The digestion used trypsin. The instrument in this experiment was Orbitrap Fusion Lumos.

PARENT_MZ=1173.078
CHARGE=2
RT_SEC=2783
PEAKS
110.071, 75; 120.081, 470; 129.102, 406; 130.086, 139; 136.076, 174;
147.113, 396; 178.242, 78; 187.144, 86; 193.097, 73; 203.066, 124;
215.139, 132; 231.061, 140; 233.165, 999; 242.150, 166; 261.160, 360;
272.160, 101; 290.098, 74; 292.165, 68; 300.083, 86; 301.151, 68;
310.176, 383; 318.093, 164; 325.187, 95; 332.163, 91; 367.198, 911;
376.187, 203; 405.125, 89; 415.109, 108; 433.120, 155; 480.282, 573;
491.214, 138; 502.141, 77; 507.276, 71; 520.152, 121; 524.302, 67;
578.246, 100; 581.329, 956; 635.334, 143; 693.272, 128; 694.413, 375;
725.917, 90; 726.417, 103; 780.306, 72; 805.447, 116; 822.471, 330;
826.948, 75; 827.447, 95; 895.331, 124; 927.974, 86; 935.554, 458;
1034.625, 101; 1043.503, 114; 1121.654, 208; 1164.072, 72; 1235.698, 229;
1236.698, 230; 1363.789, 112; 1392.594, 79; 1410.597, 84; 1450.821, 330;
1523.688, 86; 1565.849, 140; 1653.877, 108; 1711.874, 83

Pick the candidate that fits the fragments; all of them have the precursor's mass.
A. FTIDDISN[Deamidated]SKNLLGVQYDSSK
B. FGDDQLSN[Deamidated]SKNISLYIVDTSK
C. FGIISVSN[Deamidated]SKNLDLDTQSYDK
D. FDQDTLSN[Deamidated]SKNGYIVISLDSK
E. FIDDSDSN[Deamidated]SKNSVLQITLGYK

E, i.e. FIDDSDSN[Deamidated]SKNSVLQITLGYK.

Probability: 99%
What each peak is:
a2: 233.165
y5: 581.329
y3: 367.198
y4: 480.282
imm. F: 120.081
y8: 935.554
y1-H2O: 129.102
y1: 147.113
y2: 310.176
y6: 694.413
b2: 261.160
y7: 822.471
y13: 1450.821
y11 isotope: 1236.698
y11: 1235.698
y10: 1121.654
b3: 376.187
imm. Y: 136.076
internal-LQ: 242.150
internal-DDS: 318.093
internal-DDSD: 433.120
internal-DD: 231.061
y14: 1565.849
y1-NH3: 130.086
b4: 491.214
internal-IT: 215.139
b6: 693.272
b8: 895.331
internal-DS: 203.066
y7-NH3: 805.447
y12: 1363.789
y13^2 isotope: 726.417
internal-TLG: 272.160
y9: 1034.625
b5: 578.246
y15^2 isotope: 827.447
y13^2: 725.917
internal-DSDS: 405.125
internal-IT-CO: 187.144
y17^2: 927.974
internal-DDS-H2O: 300.083
b14: 1523.688
b13: 1410.597
b13-H2O: 1392.594
y15^2: 826.948
internal-SDS: 290.098
parent-H2O^2: 1164.072
b7: 780.306
y2-H2O: 292.165
internal-NSV: 301.151